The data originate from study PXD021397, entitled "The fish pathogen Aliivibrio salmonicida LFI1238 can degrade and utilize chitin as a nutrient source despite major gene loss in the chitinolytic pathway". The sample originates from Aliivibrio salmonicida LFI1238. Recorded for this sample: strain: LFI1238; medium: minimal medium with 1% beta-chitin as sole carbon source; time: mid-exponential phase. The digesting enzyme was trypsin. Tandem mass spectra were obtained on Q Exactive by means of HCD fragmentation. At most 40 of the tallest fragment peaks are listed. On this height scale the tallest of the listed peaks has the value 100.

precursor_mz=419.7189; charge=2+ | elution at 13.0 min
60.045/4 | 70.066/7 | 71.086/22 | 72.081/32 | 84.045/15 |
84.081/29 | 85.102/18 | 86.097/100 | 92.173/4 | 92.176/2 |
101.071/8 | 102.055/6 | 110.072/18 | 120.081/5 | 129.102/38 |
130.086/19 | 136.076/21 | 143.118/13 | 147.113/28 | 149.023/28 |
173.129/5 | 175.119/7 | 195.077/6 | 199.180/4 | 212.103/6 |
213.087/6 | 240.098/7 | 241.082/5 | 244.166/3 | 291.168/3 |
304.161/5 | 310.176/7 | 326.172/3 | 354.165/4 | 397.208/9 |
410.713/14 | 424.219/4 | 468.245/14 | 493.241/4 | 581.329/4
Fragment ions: y1 +K (147.113), y2 +Y (310.176), y3 +S (397.208), y4 +A (468.245), y5 +I (581.329), y5++ (291.168), y1-H2O (129.102), y1-NH3 (130.086), b2-H2O (240.098), b2-NH3 (241.082), b3-NH3 (354.165), b4-H2O (424.219), a1 (101.071), parent-H2O++ (410.713), Imm-S (60.045), Imm-E-H2O (84.045), Imm-K-NH3 (84.081), Imm-L/I (86.097), Imm-E (102.055), Imm-Y (136.076)
First choice: QEIASYK (secure)
Formula: C37H59N9O13
Calculated mass: 837.4232 Da
Backbone bonds with an ion: 5 of 6
Protein: TonB-dependent iron-siderophore receptor (VSAL_I0137, B6EP95)
Measured neutral mass: 837.423 Da
Residues the ladder does not order: Q1-E2